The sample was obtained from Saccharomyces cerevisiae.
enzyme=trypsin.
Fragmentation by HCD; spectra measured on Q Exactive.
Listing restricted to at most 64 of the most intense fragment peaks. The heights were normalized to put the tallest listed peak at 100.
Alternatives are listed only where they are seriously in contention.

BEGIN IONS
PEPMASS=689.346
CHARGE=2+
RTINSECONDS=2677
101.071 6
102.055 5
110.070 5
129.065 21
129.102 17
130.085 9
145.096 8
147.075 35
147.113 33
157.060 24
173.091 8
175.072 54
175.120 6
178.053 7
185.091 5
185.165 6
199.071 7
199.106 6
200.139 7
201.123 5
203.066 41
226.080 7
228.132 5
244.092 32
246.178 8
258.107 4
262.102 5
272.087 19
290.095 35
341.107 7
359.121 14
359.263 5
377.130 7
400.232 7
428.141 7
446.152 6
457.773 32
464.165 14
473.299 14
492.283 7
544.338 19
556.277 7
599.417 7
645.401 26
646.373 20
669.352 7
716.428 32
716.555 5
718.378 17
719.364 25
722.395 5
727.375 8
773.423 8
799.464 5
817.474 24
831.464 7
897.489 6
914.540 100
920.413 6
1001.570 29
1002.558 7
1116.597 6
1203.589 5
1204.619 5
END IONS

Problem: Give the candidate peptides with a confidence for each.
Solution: SSSDSPTATANLVK
Match confidence: very strong
Competing matches: none found

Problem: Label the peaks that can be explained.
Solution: y1 +K = 147.11, y2 +V = 246.18, y3 +L = 359.26, y4 +N = 473.30, y5 +A = 544.34, y6 +T = 645.40, y7 +A = 716.43, y8 +T = 817.47, y9 +P = 914.54, y9^2+ = 457.77, y10 +S = 1001.57, y11 +D = 1116.60, b2 +SS = 175.07, b3 +S = 262.10, b4 +D = 377.13, b5 +S = 464.17, y1-H2O = 129.10, y1-NH3 = 130.09, y8-H2O = 799.46, y8-H2O^2+ = 400.23, y9-NH3 = 897.49, y10-H2O^2+ = 492.28, b2-H2O = 157.06, b3-H2O = 244.09, b4-H2O = 359.12, b5-H2O = 446.15, a2 = 147.08, int TA-CO = 145.10, int TA = 173.09, int SP = 185.09, int PT = 199.11, int NL-CO = 200.14, int SD = 203.07, int NL = 228.13, int SSD-H2O = 272.09, int SSD = 290.10